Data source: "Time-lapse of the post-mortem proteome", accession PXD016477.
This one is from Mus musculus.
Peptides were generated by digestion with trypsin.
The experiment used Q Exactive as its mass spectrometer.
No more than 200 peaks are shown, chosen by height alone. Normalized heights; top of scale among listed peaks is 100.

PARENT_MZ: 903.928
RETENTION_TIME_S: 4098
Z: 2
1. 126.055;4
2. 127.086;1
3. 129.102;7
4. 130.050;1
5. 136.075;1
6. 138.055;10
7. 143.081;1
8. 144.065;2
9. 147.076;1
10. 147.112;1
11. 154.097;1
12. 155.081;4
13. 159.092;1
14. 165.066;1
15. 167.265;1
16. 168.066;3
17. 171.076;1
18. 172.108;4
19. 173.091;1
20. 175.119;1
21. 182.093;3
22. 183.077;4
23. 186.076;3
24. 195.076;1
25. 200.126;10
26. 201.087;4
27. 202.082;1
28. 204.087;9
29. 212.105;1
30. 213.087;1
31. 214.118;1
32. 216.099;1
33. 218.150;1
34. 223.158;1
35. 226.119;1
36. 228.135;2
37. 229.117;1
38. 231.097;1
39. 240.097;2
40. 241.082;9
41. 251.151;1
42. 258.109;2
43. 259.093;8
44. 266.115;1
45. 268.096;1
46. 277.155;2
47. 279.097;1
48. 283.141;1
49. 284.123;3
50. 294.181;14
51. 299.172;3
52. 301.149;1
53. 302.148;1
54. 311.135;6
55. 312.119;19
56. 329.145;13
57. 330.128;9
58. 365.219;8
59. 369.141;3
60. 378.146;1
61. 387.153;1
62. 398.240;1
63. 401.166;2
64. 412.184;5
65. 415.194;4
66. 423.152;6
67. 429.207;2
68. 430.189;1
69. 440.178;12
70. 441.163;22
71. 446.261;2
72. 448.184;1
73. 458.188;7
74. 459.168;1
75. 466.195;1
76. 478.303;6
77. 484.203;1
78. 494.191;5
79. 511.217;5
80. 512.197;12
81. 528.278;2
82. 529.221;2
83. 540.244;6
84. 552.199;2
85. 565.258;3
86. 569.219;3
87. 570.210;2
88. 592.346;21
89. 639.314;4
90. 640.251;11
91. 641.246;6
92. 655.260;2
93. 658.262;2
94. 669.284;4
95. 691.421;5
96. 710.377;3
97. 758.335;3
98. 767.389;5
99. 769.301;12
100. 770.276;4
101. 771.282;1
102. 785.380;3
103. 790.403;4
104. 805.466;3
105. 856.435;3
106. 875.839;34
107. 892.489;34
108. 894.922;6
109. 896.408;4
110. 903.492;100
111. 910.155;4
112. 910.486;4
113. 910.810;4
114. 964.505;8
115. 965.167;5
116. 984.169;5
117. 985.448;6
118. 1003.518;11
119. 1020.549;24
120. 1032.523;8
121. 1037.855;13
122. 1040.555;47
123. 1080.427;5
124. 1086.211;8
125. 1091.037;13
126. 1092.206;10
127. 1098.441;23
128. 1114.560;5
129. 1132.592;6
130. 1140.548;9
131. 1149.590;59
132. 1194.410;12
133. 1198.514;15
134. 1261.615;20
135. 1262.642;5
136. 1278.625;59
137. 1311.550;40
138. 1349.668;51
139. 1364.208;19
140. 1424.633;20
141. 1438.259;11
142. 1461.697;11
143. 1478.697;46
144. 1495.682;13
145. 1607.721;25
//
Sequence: QAEEAEEQSNVNLAKF
Probability: 99%
PTMs: none
Elemental formula: C76H119N21O30
Calculated mass: 1805.8432 Da
Matched intensity: 51%
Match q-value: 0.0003
Observed mass: 1805.841 Da
Order taken from the database: Q1-E3, S9-N10, K15-F16
Annotation: [(294.181, "y2"), (365.219, "y3"), (478.303, "y4"), (592.346, "y5"), (691.421, "y6"), (892.489, "y8"), (1020.549, "y9"), (1149.590, "y10"), (1278.625, "y11"), (1349.668, "y12"), (329.145, "b3"), (458.188, "b4"), (529.221, "b5"), (658.262, "b6"), (277.155, "y2-NH3"), (1003.518, "y9-NH3"), (1261.615, "y11-NH3"), (1461.697, "y13-NH3"), (182.093, "b2-H2O"), (183.077, "b2-NH3"), (311.135, "b3-H2O"), (312.119, "b3-NH3"), (440.178, "b4-H2O"), (441.163, "b4-NH3"), (511.217, "b5-H2O"), (512.197, "b5-NH3"), (640.251, "b6-H2O"), (641.246, "b6-NH3"), (769.301, "b7-H2O"), (1098.441, "b10-H2O"), (1311.550, "b12-H2O"), (1424.633, "b13-H2O"), (172.108, "a2"), (301.149, "a3"), (894.922, "precursor-H2O++"), (173.091, "internal AE-CO"), (201.087, "internal AE"), (202.082, "internal SN"), (214.118, "internal NV"), (216.099, "internal QS"), (228.135, "internal NL"), (231.097, "internal EE-CO"), (240.097, "internal EQ-H2O"), (241.082, "internal EE-H2O"), (258.109, "internal EQ"), (259.093, "internal EE"), (299.172, "internal NLA"), (330.128, "internal AEE"), (369.141, "internal EEQ-H2O"), (387.153, "internal EEQ"), (398.240, "internal VNLA"), (401.166, "internal AEEA"), (415.194, "internal SNVN"), (429.207, "internal QSNV")]